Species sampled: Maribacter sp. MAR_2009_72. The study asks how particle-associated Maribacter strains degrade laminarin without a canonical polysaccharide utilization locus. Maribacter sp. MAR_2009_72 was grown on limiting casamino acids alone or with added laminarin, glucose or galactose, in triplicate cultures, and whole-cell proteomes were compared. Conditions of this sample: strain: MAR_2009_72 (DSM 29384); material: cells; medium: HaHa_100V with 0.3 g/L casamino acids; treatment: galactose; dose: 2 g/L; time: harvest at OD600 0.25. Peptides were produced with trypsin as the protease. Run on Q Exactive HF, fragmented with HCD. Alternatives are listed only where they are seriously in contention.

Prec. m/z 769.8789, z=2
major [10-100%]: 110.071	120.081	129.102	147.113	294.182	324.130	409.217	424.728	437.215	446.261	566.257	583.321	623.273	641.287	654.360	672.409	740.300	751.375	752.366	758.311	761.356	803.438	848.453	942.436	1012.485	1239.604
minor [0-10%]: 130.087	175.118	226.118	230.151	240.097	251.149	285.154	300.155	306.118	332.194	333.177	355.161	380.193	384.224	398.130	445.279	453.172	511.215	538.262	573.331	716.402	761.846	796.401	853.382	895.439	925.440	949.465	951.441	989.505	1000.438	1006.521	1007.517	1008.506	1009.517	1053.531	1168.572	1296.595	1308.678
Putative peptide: DAIADSYSGGVSIQR
Conf.: good
Alternatives: nothing close
Formula: C64H103N19O25 | Intensity explained: 10% | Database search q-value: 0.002 | Measured neutral mass: 1537.743 Da
Interpreted peaks: y1 = 175.118; y7 = 716.402; y8 = 803.438; y10 = 1053.531; y11 = 1168.572; y12 = 1239.604; b3 = 300.155; y9-NH3 = 949.465; p-NH3^2 = 761.356